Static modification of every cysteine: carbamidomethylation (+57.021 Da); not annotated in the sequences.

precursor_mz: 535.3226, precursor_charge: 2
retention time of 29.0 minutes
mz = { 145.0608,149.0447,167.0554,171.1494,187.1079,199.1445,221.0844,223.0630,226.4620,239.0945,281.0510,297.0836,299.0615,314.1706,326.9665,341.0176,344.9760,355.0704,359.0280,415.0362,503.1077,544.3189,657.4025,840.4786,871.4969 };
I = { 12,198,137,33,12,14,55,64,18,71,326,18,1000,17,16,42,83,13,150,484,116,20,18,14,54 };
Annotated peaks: y5 at 544.3189; y6 at 657.4025; y8 at 871.4969; b2 at 199.1445; b3 at 314.1706; a2 at 171.1494
Top candidate: VVDVIVQAAR
ID confidence: 0.90
Error: +1.4 ppm
Cleavages seen: 4 of 9
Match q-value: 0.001
Residues the ladder does not order: V6-R10

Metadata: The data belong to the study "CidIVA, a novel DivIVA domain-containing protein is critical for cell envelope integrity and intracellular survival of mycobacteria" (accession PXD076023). enzyme=trypsin. Note that the data were acquired on orbitrap with HCD fragmentation.